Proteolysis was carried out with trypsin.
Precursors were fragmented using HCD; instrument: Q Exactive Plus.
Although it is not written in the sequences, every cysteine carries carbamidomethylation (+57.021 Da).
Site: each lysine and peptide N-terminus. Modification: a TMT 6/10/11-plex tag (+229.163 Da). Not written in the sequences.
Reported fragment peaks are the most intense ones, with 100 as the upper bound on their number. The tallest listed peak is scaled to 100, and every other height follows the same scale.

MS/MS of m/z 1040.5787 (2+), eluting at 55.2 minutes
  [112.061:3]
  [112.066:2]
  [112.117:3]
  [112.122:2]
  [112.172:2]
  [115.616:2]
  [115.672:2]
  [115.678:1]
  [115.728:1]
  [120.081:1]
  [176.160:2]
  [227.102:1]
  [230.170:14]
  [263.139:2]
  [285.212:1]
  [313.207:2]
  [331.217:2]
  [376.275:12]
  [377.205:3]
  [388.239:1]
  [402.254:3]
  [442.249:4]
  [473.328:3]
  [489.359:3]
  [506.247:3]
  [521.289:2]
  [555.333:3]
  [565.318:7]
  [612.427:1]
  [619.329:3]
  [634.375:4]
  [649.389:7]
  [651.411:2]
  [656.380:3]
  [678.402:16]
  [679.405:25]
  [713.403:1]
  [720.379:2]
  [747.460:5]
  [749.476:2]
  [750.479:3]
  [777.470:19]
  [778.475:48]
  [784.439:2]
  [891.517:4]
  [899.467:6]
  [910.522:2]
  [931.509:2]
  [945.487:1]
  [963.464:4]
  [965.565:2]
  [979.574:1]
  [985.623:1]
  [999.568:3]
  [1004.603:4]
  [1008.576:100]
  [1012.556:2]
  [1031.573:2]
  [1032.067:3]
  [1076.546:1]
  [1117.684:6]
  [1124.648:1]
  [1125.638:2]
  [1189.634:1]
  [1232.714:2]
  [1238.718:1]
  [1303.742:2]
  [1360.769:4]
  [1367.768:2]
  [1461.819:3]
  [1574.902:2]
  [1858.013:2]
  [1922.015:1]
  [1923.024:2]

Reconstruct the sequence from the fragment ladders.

The precursor ion at m/z 1040.5787 carries charge 2+, so its neutral mass is 2079.143 Da.

Take water plus a proton (19.018) as the start and read the y series from the C-terminus:
y1 376.275: +357.257 = K(+229.16)
y2 489.359: +113.084 = L/I
y3 649.389: +160.030 = C(+57.02)
y5 891.517: +242.128 = maybe E + L/I; order not shown
y6 1004.603: +113.086 = L/I
y7 1117.684: +113.081 = L/I
y8 1232.714: +115.030 = D
y9 1303.742: +71.028 = A
y10 1360.769: +57.027 = G
y11 1461.819: +101.050 = T
y12 1574.902: +113.083 = L/I
From: last y ion; to: whole peptide (MH+); difference: 505.25 = maybe E + M(+15.99), after taking off the terminal +229.16; order not shown

From a start of one proton (1.007), the b ions read from the N-terminal end:
b1 377.205: +376.198 = M(+15.99) with the terminal +229.16
b2 506.247: +129.042 = E
b3 619.329: +113.082 = L/I
b4 720.379: +101.050 = T
b ion 963.464: +243.085 = maybe D + Q, or E + N, or G + W; order not shown
b ion 1076.546: +113.082 = L/I
b ion 1189.634: +113.088 = L/I

Reading, N- to C-terminus: M[+15.9949]ELTGADLL{242.128}CLK (unresolved stretches are given as masses). Mass does not tell L from I, so L stands for either.

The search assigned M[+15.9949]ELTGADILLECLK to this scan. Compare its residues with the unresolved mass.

LE weighs 242.127, for the gap of 242.128.
Calculated mass 2079.136 Da; observed 2079.143 Da.

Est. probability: 99%
Fragment assignments: 376.275 (y1) | 489.359 (y2) | 649.389 (y3) | 891.517 (y5) | 1004.603 (y6) | 1117.684 (y7) | 1232.714 (y8) | 1303.742 (y9) | 1360.769 (y10) | 1461.819 (y11) | 1574.902 (y12) | 377.205 (b1) | 506.247 (b2) | 619.329 (b3) | 720.379 (b4) | 963.464 (b7) | 1076.546 (b8) | 1189.634 (b9) | 442.249 (b2-CH4SO) | 555.333 (b3-CH4SO) | 656.380 (b4-CH4SO) | 713.403 (b5-CH4SO) | 784.439 (b6-CH4SO) | 899.467 (b7-CH4SO) | 1012.556 (b8-CH4SO) | 1125.638 (b9-CH4SO) | 1238.718 (b10-CH4SO) | 1367.768 (b11-CH4SO) | 1008.576 (p-CH4SO^2) | 1031.573 (p-H2O^2) | 1032.067 (p-NH3^2) | 230.170 (whole tag)